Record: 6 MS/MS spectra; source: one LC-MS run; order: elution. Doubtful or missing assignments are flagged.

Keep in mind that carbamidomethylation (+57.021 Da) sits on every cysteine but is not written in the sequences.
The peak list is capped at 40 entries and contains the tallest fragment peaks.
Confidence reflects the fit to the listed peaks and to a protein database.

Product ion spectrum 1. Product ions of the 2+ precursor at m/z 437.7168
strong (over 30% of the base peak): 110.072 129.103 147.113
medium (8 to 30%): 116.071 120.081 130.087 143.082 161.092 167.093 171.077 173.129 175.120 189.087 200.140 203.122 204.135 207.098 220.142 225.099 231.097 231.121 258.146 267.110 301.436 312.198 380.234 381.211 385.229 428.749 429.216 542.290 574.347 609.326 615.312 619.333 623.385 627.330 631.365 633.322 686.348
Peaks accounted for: 147.113 [y1 +K], 615.312 [y7], 686.348 [y8 +A], 189.087 [b2 +ST], 129.103 [y1-H2O], 130.087 [y1-NH3], 200.140 [y2-H2O], 258.146 [y3-NH3], 171.077 [b2-H2O], 161.092 [a2]
Proposed sequence: STAGGPEGAK [leaning]
Measured neutral mass: 873.419 Da

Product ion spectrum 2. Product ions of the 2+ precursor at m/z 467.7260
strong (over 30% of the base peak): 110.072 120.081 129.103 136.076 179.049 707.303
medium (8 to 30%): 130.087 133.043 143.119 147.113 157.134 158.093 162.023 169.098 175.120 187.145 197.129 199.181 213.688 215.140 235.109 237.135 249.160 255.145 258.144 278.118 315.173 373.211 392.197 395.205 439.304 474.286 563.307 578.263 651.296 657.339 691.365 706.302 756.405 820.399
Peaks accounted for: no ion series assigned
Proposed sequence: no confident match
Measured neutral mass: 933.437 Da

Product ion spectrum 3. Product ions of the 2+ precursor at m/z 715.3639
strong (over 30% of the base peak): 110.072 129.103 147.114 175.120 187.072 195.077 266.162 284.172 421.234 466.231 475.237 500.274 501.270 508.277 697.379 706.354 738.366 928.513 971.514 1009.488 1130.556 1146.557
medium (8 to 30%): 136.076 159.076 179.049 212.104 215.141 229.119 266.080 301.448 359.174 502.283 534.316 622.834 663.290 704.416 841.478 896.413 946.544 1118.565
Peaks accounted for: no ion series assigned
Proposed sequence: unknown
Measured neutral mass: 1428.713 Da

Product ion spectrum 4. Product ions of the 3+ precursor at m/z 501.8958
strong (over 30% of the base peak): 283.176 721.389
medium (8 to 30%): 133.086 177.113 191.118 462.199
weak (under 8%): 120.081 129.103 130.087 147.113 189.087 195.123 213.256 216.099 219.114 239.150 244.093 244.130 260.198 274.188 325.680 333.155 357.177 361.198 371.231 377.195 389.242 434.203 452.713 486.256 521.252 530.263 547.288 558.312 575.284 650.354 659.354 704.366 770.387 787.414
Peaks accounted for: 521.252 [y9^2+], 189.087 [a2]
Proposed sequence: SEM(ox)VTEEHLAEGR [tentative]
Measured neutral mass: 1502.666 Da

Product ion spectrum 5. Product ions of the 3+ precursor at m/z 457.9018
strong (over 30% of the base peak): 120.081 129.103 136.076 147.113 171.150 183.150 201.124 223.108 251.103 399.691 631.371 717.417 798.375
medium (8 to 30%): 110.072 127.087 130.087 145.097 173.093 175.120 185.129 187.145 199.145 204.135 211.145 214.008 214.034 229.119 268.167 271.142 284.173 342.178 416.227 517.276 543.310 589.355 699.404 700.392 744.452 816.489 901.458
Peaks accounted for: 147.113 [y1 +K], 798.375 [y8], 399.691 [y8^2+], 251.103 [b2 +SY], 129.103 [y1-H2O], 130.087 [y1-NH3], 173.093 [y3-H2O^2+], 223.108 [a2], 268.167 [LPG internal], 110.072 [immonium H], 136.076 [immonium Y]
Proposed sequence: SYIPLPGSGHTDK [leaning]
Measured neutral mass: 1370.684 Da

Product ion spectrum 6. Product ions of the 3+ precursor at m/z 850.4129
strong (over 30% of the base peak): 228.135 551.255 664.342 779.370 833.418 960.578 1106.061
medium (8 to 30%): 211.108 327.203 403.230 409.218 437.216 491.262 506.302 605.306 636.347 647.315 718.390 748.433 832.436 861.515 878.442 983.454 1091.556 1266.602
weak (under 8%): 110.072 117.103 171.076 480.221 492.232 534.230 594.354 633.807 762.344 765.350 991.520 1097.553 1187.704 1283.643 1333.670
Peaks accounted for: no ion series assigned
Proposed sequence: none found
Measured neutral mass: 2548.217 Da

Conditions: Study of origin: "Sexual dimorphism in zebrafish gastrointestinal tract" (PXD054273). The sample is from Danio rerio. Experimental condition: material: gastrointestinal tract. The protein sample was treated with trypsin for digestion. Spectra were recorded on Q Exactive HF using HCD fragmentation.